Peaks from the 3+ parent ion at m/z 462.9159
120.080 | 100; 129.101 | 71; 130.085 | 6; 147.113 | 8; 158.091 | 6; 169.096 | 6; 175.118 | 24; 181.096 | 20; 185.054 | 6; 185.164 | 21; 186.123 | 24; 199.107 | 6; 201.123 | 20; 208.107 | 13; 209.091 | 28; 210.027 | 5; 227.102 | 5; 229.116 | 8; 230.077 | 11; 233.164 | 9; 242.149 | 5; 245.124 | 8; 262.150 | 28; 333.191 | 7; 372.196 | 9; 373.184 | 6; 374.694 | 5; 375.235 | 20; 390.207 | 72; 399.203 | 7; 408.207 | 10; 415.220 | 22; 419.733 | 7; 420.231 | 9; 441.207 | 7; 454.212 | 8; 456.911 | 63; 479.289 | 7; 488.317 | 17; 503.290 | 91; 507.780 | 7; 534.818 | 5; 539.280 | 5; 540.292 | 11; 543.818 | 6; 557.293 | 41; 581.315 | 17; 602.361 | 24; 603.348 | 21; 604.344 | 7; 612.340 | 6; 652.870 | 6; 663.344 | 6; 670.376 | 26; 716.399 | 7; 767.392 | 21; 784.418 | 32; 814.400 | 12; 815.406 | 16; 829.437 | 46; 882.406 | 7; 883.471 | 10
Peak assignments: 175.118 y1 +R | 262.150 y2 +S | 375.235 y3 +L | 488.317 y4 +L | 603.348 y5 +D | 829.437 y7 +PE | 415.220 y7^2 | 507.780 y9^2 +GK | 581.315 y10^2 +F | 420.231 y11^3 +P | 373.184 b3 +QPF | 158.091 y1-NH3 | 245.124 y2-NH3 | 208.107 b2-H2O | 209.091 b2-NH3 | 540.292 b5-H2O | 441.207 b8-H2O^2 | 456.911 precursor-H2O^3 | 333.191 internal-FGK | 120.080 imm(F)
Putative peptide: QPFGKPEDLLSR
Reliability: 99%
Modified residues: none | Calculated mass: 1385.7303 Da | Precursor mass error: -3.2 ppm | Matched intensity: 40% | Bonds covered: 9 of 11 | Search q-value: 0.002 | Protein: E3 ubiquitin-protein ligase hecd-1 (hecd-1, V6CLA2) | Location: 1236-1247

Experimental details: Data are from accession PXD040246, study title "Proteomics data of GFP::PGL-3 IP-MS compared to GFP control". Sample source (organism): Caenorhabditis elegans. Digestion was done with trypsin. For these measurements the instrument was Orbitrap Exploris 480 and fragmentation was done by HCD.